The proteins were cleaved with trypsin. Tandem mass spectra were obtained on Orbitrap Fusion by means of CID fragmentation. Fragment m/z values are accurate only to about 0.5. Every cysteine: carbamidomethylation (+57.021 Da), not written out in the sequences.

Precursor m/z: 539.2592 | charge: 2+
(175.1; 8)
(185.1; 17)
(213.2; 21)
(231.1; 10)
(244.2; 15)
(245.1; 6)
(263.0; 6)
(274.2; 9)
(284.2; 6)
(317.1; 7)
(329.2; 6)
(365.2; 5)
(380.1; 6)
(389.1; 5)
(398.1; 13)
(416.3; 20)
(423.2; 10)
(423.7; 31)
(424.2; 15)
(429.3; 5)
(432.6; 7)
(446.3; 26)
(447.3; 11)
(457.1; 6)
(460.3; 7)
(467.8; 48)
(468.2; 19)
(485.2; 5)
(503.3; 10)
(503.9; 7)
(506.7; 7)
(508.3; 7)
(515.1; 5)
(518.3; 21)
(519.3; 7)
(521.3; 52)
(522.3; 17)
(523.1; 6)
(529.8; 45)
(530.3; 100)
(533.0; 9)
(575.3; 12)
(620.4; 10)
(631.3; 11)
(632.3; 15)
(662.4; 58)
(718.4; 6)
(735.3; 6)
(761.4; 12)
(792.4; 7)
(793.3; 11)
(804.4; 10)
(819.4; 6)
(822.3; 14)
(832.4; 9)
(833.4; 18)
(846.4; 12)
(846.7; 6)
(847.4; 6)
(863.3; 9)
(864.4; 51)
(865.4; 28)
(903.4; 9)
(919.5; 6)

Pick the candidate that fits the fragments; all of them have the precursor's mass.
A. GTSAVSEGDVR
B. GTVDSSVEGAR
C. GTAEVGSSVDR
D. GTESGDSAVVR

A, peptide GTSAVSEGDVR.

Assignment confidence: firm, 99%
Fragment assignments:
mz,ion
530.3,prec-H2O++
662.4,y6
446.3,y4
416.3,b5
632.3,b7
575.3,y5
761.4,y7
503.3,b6
804.4,b9
903.4,b10
832.4,y8
274.2,y2
175.1,y1
317.1,b4
460.3,y9++
919.5,y9
429.3,y4-NH3
485.2,b6-H2O
389.1,y3